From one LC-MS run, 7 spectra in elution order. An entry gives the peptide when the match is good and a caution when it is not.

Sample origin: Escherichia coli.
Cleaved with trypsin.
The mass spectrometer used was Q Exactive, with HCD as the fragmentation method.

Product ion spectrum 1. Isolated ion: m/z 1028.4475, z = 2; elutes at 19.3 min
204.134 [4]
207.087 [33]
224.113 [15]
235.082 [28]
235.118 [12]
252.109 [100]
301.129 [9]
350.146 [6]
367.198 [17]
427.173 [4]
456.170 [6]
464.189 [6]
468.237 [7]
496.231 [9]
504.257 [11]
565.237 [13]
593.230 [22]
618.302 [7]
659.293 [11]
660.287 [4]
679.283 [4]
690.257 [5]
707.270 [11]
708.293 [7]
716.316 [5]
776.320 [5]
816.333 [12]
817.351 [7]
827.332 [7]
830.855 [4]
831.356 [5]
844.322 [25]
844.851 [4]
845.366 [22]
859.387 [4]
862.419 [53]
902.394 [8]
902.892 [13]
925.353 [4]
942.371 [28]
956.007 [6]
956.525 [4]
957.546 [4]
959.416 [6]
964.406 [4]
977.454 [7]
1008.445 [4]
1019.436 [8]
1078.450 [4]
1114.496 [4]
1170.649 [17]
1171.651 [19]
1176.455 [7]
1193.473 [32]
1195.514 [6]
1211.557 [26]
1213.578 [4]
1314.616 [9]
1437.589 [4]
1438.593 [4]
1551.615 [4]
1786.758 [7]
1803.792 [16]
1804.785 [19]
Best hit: HNPDENHPHDPFNHYGK selected as M+1 (confidence 0.99)
Protein's organism: Escherichia coli
Interpreted peaks:
204.134 [4] [y2]
207.087 [33] [unknown]
224.113 [15] [a2]
235.082 [28] [b2-NH3]
235.118 [12] [int HP]
252.109 [100] [b2]
301.129 [9] [int HY]
350.146 [6] [int PHD]
367.198 [17] [y3]
427.173 [4] [unknown]
456.170 [6] [int NPDE]
464.189 [6] [b4]
468.237 [7] [unknown]
496.231 [9] [int PFNH]
504.257 [11] [y4]
565.237 [13] [a5]
593.230 [22] [b5]
618.302 [7] [y5]
659.293 [11] [int PFNHY]
660.287 [4] [unknown]
679.283 [4] [unknown]
690.257 [5] [unknown]
707.270 [11] [b6]
708.293 [7] [unknown]
716.316 [5] [int PFNHYG]
776.320 [5] [b13²⁺]
816.333 [12] [a7]
817.351 [7] [unknown]
827.332 [7] [unknown]
830.855 [4] [unknown]
831.356 [5] [unknown]
844.322 [25] [b7]
844.851 [4] [b14²⁺]
845.366 [22] [unknown]
859.387 [4] [unknown]
862.419 [53] [y7]
902.394 [8] [y15²⁺]
902.892 [13] [y15²⁺ iso1]
925.353 [4] [unknown]
942.371 [28] [unknown]
956.007 [6] [unknown]
956.525 [4] [unknown]
957.546 [4] [unknown]
959.416 [6] [y16²⁺]
964.406 [4] [unknown]
977.454 [7] [y8]
1008.445 [4] [unknown]
1019.436 [8] [precursor-NH3²⁺]
1078.450 [4] [b9]
1114.496 [4] [y9]
1170.649 [17] [unknown]
1171.651 [19] [unknown]
1176.455 [7] [b10-NH3]
1193.473 [32] [b10]
1195.514 [6] [unknown]
1211.557 [26] [y10]
1213.578 [4] [unknown]
1314.616 [9] [unknown]
1437.589 [4] [b12]
1438.593 [4] [b12 iso1]
1551.615 [4] [unknown]
1786.758 [7] [y15-NH3]
1803.792 [16] [y15]
1804.785 [19] [y15 iso1]

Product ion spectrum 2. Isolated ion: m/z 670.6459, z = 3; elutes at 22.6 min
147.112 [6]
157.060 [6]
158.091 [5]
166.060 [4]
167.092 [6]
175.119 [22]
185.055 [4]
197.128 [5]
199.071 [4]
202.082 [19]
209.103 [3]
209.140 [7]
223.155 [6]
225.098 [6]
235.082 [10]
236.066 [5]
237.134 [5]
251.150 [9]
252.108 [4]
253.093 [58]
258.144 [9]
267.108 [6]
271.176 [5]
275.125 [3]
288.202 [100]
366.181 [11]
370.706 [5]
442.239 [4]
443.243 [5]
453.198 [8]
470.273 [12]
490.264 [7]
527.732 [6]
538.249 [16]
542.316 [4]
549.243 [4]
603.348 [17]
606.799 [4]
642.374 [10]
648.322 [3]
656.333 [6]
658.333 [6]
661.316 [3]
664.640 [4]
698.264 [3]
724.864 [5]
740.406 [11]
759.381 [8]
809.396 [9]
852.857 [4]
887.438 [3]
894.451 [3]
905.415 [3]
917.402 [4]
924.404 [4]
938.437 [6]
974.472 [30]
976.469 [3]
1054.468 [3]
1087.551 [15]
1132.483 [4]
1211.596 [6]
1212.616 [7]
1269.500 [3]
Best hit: SNMNNHVGYNHHLSDIR selected as M+2 (confidence 0.90); alternatively SNMNNHVGYN[+0.9840]HHLSDIR selected as M+1 (confidence 0.05)
Protein's organism: Escherichia coli
Interpreted peaks (top candidate):
147.112 [6] [unknown]
157.060 [6] [unknown]
158.091 [5] [y1-NH3]
166.060 [4] [unknown]
167.092 [6] [unknown]
175.119 [22] [y1]
185.055 [4] [b2-NH3]
197.128 [5] [unknown]
199.071 [4] [unknown]
202.082 [19] [b2]
209.103 [3] [unknown]
209.140 [7] [int HV-CO]
223.155 [6] [int HL-CO]
225.098 [6] [unknown]
235.082 [10] [unknown]
236.066 [5] [unknown]
237.134 [5] [int HV]
251.150 [9] [int HL]
252.108 [4] [int NH]
253.093 [58] [unknown]
258.144 [9] [unknown]
267.108 [6] [unknown]
271.176 [5] [y2-NH3]
275.125 [3] [int HH]
288.202 [100] [y2]
366.181 [11] [unknown]
370.706 [5] [y6²⁺]
442.239 [4] [unknown]
443.243 [5] [unknown]
453.198 [8] [unknown]
470.273 [12] [unknown]
490.264 [7] [y4]
527.732 [6] [unknown]
538.249 [16] [unknown]
542.316 [4] [unknown]
549.243 [4] [unknown]
603.348 [17] [y5]
606.799 [4] [unknown]
642.374 [10] [unknown]
648.322 [3] [unknown]
656.333 [6] [unknown]
658.333 [6] [unknown]
661.316 [3] [unknown]
664.640 [4] [unknown]
698.264 [3] [b6]
724.864 [5] [unknown]
740.406 [11] [y6]
759.381 [8] [unknown]
809.396 [9] [unknown]
852.857 [4] [unknown]
887.438 [3] [unknown]
894.451 [3] [unknown]
905.415 [3] [unknown]
917.402 [4] [b16²⁺]
924.404 [4] [unknown]
938.437 [6] [unknown]
974.472 [30] [y8-NH3]
976.469 [3] [unknown]
1054.468 [3] [unknown]
1087.551 [15] [unknown]
1132.483 [4] [unknown]
1211.596 [6] [y10]
1212.616 [7] [unknown]
1269.500 [3] [unknown]

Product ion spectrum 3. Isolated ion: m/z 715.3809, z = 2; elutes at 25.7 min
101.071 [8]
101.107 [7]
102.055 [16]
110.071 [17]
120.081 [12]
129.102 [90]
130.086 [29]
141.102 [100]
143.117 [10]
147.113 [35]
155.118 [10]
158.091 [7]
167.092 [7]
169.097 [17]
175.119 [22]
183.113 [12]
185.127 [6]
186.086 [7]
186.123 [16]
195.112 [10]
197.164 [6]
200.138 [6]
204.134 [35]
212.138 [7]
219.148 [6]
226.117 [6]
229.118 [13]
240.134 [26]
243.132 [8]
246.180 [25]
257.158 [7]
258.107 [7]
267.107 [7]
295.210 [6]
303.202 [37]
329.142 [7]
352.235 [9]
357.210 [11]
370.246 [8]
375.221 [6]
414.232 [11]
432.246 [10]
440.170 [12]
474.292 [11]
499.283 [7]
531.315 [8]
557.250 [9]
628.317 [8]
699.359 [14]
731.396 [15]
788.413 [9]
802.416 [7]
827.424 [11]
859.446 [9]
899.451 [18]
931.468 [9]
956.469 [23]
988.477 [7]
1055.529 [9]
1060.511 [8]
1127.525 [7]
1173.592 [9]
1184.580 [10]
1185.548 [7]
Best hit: [+57.0215]-KALEEAGAEVEVK (confidence 0.55); alternatively K[+57.0215]ALEEAGAEVEVK (confidence 0.35)
Protein's organism: Escherichia coli
Interpreted peaks (top candidate):
101.071 [8] [unknown]
101.107 [7] [imm(K)]
102.055 [16] [imm(E)]
110.071 [17] [unknown]
120.081 [12] [unknown]
129.102 [90] [y1-H2O]
130.086 [29] [y1-NH3]
141.102 [100] [unknown]
143.117 [10] [unknown]
147.113 [35] [y1]
155.118 [10] [unknown]
158.091 [7] [unknown]
167.092 [7] [unknown]
169.097 [17] [unknown]
175.119 [22] [unknown]
183.113 [12] [unknown]
185.127 [6] [unknown]
186.086 [7] [unknown]
186.123 [16] [b1]
195.112 [10] [unknown]
197.164 [6] [unknown]
200.138 [6] [unknown]
204.134 [35] [unknown]
212.138 [7] [unknown]
219.148 [6] [unknown]
226.117 [6] [unknown]
229.118 [13] [unknown]
240.134 [26] [b2-NH3]
243.132 [8] [unknown]
246.180 [25] [y2]
257.158 [7] [b2]
258.107 [7] [int EAG]
267.107 [7] [unknown]
295.210 [6] [unknown]
303.202 [37] [unknown]
329.142 [7] [int EAGA]
352.235 [9] [b3-H2O]
357.210 [11] [y3-H2O]
370.246 [8] [b3]
375.221 [6] [y3]
414.232 [11] [unknown]
432.246 [10] [unknown]
440.170 [12] [unknown]
474.292 [11] [y4]
499.283 [7] [b4]
531.315 [8] [unknown]
557.250 [9] [unknown]
628.317 [8] [unknown]
699.359 [14] [b6]
731.396 [15] [y7]
788.413 [9] [unknown]
802.416 [7] [y8]
827.424 [11] [b8]
859.446 [9] [unknown]
899.451 [18] [unknown]
931.468 [9] [y9]
956.469 [23] [b9]
988.477 [7] [unknown]
1055.529 [9] [b10]
1060.511 [8] [y10]
1127.525 [7] [unknown]
1173.592 [9] [y11]
1184.580 [10] [b11]
1185.548 [7] [unknown]

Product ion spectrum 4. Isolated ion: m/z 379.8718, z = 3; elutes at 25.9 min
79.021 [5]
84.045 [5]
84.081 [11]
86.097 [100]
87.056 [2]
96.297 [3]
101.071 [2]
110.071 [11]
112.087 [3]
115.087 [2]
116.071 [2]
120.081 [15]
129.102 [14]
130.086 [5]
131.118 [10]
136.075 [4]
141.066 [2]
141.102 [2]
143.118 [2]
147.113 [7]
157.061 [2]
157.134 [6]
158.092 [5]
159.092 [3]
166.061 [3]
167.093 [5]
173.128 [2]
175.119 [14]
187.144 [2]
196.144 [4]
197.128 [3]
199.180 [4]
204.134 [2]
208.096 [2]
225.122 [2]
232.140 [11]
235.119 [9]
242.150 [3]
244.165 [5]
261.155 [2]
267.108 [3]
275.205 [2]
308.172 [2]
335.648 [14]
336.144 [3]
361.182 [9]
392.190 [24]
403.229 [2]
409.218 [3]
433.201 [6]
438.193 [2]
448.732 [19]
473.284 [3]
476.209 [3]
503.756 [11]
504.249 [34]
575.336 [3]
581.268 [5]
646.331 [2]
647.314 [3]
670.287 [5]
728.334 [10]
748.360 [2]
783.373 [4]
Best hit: LQLLH[+57.0215]DEGR (confidence 0.75)
Interpreted peaks:
79.021 [5] [unknown]
84.045 [5] [imm(E-H2O)]
84.081 [11] [unknown]
86.097 [100] [imm(L/I)]
87.056 [2] [unknown]
96.297 [3] [unknown]
101.071 [2] [imm(Q)]
110.071 [11] [imm(H)]
112.087 [3] [imm(R-NH3)]
115.087 [2] [unknown]
116.071 [2] [unknown]
120.081 [15] [unknown]
129.102 [14] [unknown]
130.086 [5] [unknown]
131.118 [10] [unknown]
136.075 [4] [unknown]
141.066 [2] [unknown]
141.102 [2] [unknown]
143.118 [2] [unknown]
147.113 [7] [unknown]
157.061 [2] [unknown]
157.134 [6] [unknown]
158.092 [5] [y1-NH3]
159.092 [3] [unknown]
166.061 [3] [unknown]
167.093 [5] [unknown]
173.128 [2] [unknown]
175.119 [14] [y1]
187.144 [2] [unknown]
196.144 [4] [unknown]
197.128 [3] [unknown]
199.180 [4] [unknown]
204.134 [2] [unknown]
208.096 [2] [unknown]
225.122 [2] [b2-NH3]
232.140 [11] [y2]
235.119 [9] [unknown]
242.150 [3] [b2]
244.165 [5] [unknown]
261.155 [2] [unknown]
267.108 [3] [unknown]
275.205 [2] [unknown]
308.172 [2] [int LH[+57.0215]]
335.648 [14] [y5²⁺]
336.144 [3] [unknown]
361.182 [9] [y3]
392.190 [24] [y6²⁺]
403.229 [2] [unknown]
409.218 [3] [unknown]
433.201 [6] [unknown]
438.193 [2] [unknown]
448.732 [19] [y7²⁺]
473.284 [3] [unknown]
476.209 [3] [y4]
503.756 [11] [y8-H2O²⁺]
504.249 [34] [y8-NH3²⁺]
575.336 [3] [unknown]
581.268 [5] [unknown]
646.331 [2] [unknown]
647.314 [3] [unknown]
670.287 [5] [y5]
728.334 [10] [unknown]
748.360 [2] [unknown]
783.373 [4] [y6]

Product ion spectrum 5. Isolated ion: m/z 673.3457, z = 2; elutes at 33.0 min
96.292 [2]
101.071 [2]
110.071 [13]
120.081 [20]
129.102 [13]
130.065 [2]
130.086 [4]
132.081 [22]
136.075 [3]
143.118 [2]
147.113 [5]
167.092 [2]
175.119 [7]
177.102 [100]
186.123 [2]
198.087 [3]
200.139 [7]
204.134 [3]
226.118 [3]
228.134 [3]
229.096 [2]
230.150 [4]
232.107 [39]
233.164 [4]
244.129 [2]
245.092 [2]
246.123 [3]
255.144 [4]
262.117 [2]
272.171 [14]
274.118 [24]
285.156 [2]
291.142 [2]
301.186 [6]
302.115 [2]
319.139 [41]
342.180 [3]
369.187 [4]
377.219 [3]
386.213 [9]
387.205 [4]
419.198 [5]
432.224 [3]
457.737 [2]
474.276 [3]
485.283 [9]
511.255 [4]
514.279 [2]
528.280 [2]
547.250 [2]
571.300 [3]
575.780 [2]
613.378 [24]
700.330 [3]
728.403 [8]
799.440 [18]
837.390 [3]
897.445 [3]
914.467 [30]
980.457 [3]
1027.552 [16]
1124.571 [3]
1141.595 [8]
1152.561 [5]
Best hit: [+57.0215]-FNIDADKVNPR (confidence 0.85)
Precursor mass error: -1.3 ppm | Protein's organism: Escherichia coli
Interpreted peaks:
96.292 [2] [unknown]
101.071 [2] [unknown]
110.071 [13] [unknown]
120.081 [20] [imm(F)]
129.102 [13] [unknown]
130.065 [2] [unknown]
130.086 [4] [unknown]
132.081 [22] [unknown]
136.075 [3] [unknown]
143.118 [2] [unknown]
147.113 [5] [unknown]
167.092 [2] [unknown]
175.119 [7] [y1]
177.102 [100] [a1]
186.123 [2] [unknown]
198.087 [3] [unknown]
200.139 [7] [int NI-CO]
204.134 [3] [unknown]
226.118 [3] [unknown]
228.134 [3] [int NI]
229.096 [2] [unknown]
230.150 [4] [unknown]
232.107 [39] [unknown]
233.164 [4] [unknown]
244.129 [2] [int DK]
245.092 [2] [unknown]
246.123 [3] [unknown]
255.144 [4] [y2-NH3]
262.117 [2] [unknown]
272.171 [14] [y2]
274.118 [24] [unknown]
285.156 [2] [unknown]
291.142 [2] [a2]
301.186 [6] [unknown]
302.115 [2] [b2-NH3]
319.139 [41] [b2]
342.180 [3] [unknown]
369.187 [4] [y3-NH3]
377.219 [3] [unknown]
386.213 [9] [y3]
387.205 [4] [unknown]
419.198 [5] [unknown]
432.224 [3] [b3]
457.737 [2] [y8²⁺]
474.276 [3] [unknown]
485.283 [9] [y4]
511.255 [4] [unknown]
514.279 [2] [y9²⁺]
528.280 [2] [unknown]
547.250 [2] [b4]
571.300 [3] [y10²⁺]
575.780 [2] [unknown]
613.378 [24] [y5]
700.330 [3] [unknown]
728.403 [8] [y6]
799.440 [18] [y7]
837.390 [3] [unknown]
897.445 [3] [y8-NH3]
914.467 [30] [y8]
980.457 [3] [unknown]
1027.552 [16] [y9]
1124.571 [3] [y10-NH3]
1141.595 [8] [y10]
1152.561 [5] [unknown]

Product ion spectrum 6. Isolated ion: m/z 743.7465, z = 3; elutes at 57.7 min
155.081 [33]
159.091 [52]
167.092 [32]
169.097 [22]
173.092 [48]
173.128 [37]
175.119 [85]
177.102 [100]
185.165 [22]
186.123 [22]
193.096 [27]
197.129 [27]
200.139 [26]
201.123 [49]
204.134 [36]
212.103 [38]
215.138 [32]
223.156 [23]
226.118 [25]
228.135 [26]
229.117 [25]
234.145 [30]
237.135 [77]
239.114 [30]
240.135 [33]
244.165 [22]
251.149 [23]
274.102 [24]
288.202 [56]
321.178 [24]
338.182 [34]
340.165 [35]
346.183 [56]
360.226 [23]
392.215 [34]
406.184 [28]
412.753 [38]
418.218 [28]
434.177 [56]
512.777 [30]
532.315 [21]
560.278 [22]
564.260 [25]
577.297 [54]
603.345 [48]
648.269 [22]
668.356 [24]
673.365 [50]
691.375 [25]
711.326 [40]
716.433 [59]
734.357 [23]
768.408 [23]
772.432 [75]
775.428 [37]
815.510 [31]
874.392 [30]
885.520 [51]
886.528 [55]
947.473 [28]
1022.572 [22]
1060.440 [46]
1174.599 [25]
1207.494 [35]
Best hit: KHGGFYLGSIGGPAAVLAQGSIK selected as M+1 (confidence 0.90)
Protein's organism: Escherichia coli
Interpreted peaks:
155.081 [33] [unknown]
159.091 [52] [unknown]
167.092 [32] [unknown]
169.097 [22] [unknown]
173.092 [48] [unknown]
173.128 [37] [unknown]
175.119 [85] [unknown]
177.102 [100] [unknown]
185.165 [22] [unknown]
186.123 [22] [unknown]
193.096 [27] [unknown]
197.129 [27] [unknown]
200.139 [26] [unknown]
201.123 [49] [unknown]
204.134 [36] [unknown]
212.103 [38] [unknown]
215.138 [32] [unknown]
223.156 [23] [unknown]
226.118 [25] [unknown]
228.135 [26] [unknown]
229.117 [25] [unknown]
234.145 [30] [unknown]
237.135 [77] [unknown]
239.114 [30] [unknown]
240.135 [33] [unknown]
244.165 [22] [unknown]
251.149 [23] [unknown]
274.102 [24] [unknown]
288.202 [56] [unknown]
321.178 [24] [unknown]
338.182 [34] [unknown]
340.165 [35] [unknown]
346.183 [56] [unknown]
360.226 [23] [unknown]
392.215 [34] [unknown]
406.184 [28] [unknown]
412.753 [38] [unknown]
418.218 [28] [unknown]
434.177 [56] [unknown]
512.777 [30] [unknown]
532.315 [21] [y5]
560.278 [22] [unknown]
564.260 [25] [unknown]
577.297 [54] [unknown]
603.345 [48] [y6]
648.269 [22] [unknown]
668.356 [24] [unknown]
673.365 [50] [unknown]
691.375 [25] [unknown]
711.326 [40] [unknown]
716.433 [59] [y7]
734.357 [23] [unknown]
768.408 [23] [unknown]
772.432 [75] [unknown]
775.428 [37] [unknown]
815.510 [31] [y8]
874.392 [30] [unknown]
885.520 [51] [unknown]
886.528 [55] [y9]
947.473 [28] [b9]
1022.572 [22] [unknown]
1060.440 [46] [unknown]
1174.599 [25] [b12]
1207.494 [35] [unknown]

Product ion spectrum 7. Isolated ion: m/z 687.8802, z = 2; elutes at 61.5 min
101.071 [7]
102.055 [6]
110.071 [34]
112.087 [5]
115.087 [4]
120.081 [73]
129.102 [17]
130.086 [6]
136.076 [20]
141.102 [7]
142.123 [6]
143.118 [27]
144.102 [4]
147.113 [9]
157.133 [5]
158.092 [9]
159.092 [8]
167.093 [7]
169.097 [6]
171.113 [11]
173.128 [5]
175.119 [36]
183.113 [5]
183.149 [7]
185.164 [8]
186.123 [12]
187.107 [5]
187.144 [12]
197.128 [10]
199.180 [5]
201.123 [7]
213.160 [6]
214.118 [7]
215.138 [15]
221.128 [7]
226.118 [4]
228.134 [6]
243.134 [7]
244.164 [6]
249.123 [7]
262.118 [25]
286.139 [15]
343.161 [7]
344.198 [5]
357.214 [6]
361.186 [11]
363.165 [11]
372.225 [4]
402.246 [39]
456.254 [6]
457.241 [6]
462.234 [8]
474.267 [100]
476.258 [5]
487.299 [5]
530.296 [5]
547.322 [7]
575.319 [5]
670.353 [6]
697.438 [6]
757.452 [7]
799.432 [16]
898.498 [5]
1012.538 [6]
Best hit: ITFNVIPDPTTR selected as M+1 (confidence 0.90)
Protein's organism: Escherichia coli
Interpreted peaks:
101.071 [7] [unknown]
102.055 [6] [unknown]
110.071 [34] [unknown]
112.087 [5] [imm(R-NH3)]
115.087 [4] [unknown]
120.081 [73] [imm(F)]
129.102 [17] [unknown]
130.086 [6] [unknown]
136.076 [20] [unknown]
141.102 [7] [unknown]
142.123 [6] [unknown]
143.118 [27] [unknown]
144.102 [4] [unknown]
147.113 [9] [unknown]
157.133 [5] [unknown]
158.092 [9] [y1-NH3]
159.092 [8] [unknown]
167.093 [7] [unknown]
169.097 [6] [unknown]
171.113 [11] [unknown]
173.128 [5] [unknown]
175.119 [36] [y1]
183.113 [5] [unknown]
183.149 [7] [unknown]
185.164 [8] [int VI-CO]
186.123 [12] [int NV-CO]
187.107 [5] [unknown]
187.144 [12] [a2]
197.128 [10] [b2-H2O]
199.180 [5] [unknown]
201.123 [7] [unknown]
213.160 [6] [int VI]
214.118 [7] [int NV]
215.138 [15] [b2]
221.128 [7] [int TF-CO]
226.118 [4] [unknown]
228.134 [6] [unknown]
243.134 [7] [unknown]
244.164 [6] [unknown]
249.123 [7] [int TF]
262.118 [25] [int FN]
286.139 [15] [unknown]
343.161 [7] [unknown]
344.198 [5] [b3-H2O]
357.214 [6] [unknown]
361.186 [11] [int FNV]
363.165 [11] [int TFN]
372.225 [4] [unknown]
402.246 [39] [unknown]
456.254 [6] [y4-H2O]
457.241 [6] [y4-NH3]
462.234 [8] [int TFNV]
474.267 [100] [y4]
476.258 [5] [unknown]
487.299 [5] [unknown]
530.296 [5] [unknown]
547.322 [7] [a5]
575.319 [5] [b5]
670.353 [6] [unknown]
697.438 [6] [unknown]
757.452 [7] [unknown]
799.432 [16] [y7]
898.498 [5] [y8]
1012.538 [6] [y9]